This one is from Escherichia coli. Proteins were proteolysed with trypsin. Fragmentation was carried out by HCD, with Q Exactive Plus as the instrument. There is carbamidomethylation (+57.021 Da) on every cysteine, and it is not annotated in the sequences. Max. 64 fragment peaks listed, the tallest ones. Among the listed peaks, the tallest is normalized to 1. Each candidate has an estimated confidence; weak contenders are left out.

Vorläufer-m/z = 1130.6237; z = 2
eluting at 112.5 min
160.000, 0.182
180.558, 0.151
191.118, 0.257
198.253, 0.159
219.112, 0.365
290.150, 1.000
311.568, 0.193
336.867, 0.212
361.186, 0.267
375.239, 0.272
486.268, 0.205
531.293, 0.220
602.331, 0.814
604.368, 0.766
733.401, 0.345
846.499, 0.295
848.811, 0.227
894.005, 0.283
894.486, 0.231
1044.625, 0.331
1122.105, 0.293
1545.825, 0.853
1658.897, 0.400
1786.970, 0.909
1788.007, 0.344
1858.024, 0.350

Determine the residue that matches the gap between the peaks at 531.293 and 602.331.
Here the gap is 71.038, a match for alanine (A) with its residue mass of 71.037.

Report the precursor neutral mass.
The m/z less the proton mass (1.00728), all multiplied by 2, is 2259.233 Da.

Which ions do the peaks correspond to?
y6 604.368
y7 733.401
y8 846.499
y10 1044.625
y14 1545.825
y15 1658.897
y17 1786.970
y17 2+ 894.005
y18 1858.024
b2 219.112
b3 290.150
b6 531.293
b7 602.331
a2 191.118
prec-NH3 2+ 1122.105

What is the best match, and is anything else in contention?
FAALAGAIDEEKVVLESLGSIK
Conf.: 99%
Not ruled out: none close

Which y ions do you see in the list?
y6, y7, y8, y10, y14, y15, y17 and y18.

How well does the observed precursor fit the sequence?
The calculated value is m/z 1130.6254, and the resulting error is -1.5 ppm.

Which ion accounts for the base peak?
The signal at m/z 290.150 corresponds to b3, namely the first 3 residues (FAA), charge 1+.

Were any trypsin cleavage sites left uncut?
1 skipped, after K12.